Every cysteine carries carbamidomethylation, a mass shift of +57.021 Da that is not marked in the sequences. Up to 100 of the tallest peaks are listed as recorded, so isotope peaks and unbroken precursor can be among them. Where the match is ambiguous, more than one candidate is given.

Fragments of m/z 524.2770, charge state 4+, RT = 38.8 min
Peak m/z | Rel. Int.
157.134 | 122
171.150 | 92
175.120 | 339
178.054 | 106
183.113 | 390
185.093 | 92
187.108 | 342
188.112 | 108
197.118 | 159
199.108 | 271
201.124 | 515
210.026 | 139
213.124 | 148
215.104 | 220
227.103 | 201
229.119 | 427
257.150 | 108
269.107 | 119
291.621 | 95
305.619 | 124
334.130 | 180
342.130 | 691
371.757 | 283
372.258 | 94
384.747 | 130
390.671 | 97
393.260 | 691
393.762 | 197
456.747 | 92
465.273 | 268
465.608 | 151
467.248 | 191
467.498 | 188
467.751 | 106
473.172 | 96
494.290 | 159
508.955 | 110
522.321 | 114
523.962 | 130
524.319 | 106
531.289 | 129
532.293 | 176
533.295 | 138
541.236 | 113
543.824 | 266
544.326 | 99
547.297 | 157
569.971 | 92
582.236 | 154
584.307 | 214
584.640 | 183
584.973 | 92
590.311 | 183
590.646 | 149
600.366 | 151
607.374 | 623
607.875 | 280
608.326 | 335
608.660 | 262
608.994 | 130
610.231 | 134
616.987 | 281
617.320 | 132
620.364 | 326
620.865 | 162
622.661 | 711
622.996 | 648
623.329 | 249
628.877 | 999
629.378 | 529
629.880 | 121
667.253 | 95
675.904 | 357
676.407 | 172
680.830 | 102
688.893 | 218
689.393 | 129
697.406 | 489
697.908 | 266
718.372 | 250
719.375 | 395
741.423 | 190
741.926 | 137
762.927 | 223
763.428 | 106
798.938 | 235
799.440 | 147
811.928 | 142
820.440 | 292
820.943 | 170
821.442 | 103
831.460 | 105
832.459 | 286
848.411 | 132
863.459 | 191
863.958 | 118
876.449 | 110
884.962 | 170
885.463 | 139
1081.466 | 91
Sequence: IDPEDMHGLVSDVAIK[Carbamyl]RR (0.85)
Mods: carbamylation on K16 | Matched intensity: 54% | Backbone bonds with an ion: 11 of 17 | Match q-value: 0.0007 | Source protein: CRISPR-associated protein Csd2 (NITINOP_2581, A0A0S4KSV4) | Residues: 33-50 | Organism: Candidatus Nitrospira | Precursor neutral mass: 2093.079 Da | Order taken from the database: I1-D2, S11-D12, V13-R17
Explained peaks:
| m/z | ion |
|---|---|
| 175.120 | y1 |
| 201.124 | a2 |
| 229.119 | b2 |
| 342.130 | internal DPE |
| 384.747 | y6-NH3(2+) |
| 393.260 | y6(2+) |
| 393.762 | y6(2+) M+1 |
| 465.273 | y12(3+) |
| 465.608 | y12(3+) M+1 |
| 467.248 | y16(4+) |
| 467.498 | y16(4+) M+1 |
| 467.751 | y16(4+) M+2 |
| 473.172 | internal PEDM |
| 494.290 | y8(2+) |
| 508.955 | y13(3+) |
| 543.824 | y9(2+) |
| 544.326 | y9(2+) M+1 |
| 547.297 | y14(3+) |
| 590.311 | y15(3+) |
| 590.646 | y15(3+) M+1 |
| 600.366 | y10(2+) |
| 610.231 | internal PEDMH |
| 620.364 | y11-NH3(2+) |
| 620.865 | y11-NH3(2+) M+1 |
| 622.661 | y16(3+) |
| 622.996 | y16(3+) M+1 |
| 623.329 | y16(3+) M+2 |
| 628.877 | y11(2+) |
| 629.378 | y11(2+) M+1 |
| 629.880 | y11(2+) M+2 |
| 667.253 | internal PEDMHG |
| 688.893 | y12-NH3(2+) |
| 689.393 | y12-NH3(2+) M+1 |
| 697.406 | y12(2+) |
| 697.908 | y12(2+) M+1 |
| 762.927 | y13(2+) |
| 763.428 | y13(2+) M+1 |
| 811.928 | y14-NH3(2+) |
| 820.440 | y14(2+) |
| 820.943 | y14(2+) M+1 |
| 821.442 | y14(2+) M+2 |
| 876.449 | y15-NH3(2+) |
| 884.962 | y15(2+) |
| 885.463 | y15(2+) M+1 |

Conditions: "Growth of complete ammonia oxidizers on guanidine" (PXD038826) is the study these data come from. The sample was sourced from Candidatus Nitrospira inopinata. Digestion was done with trypsin. Instrument and fragmentation method: Q Exactive HF, HCD.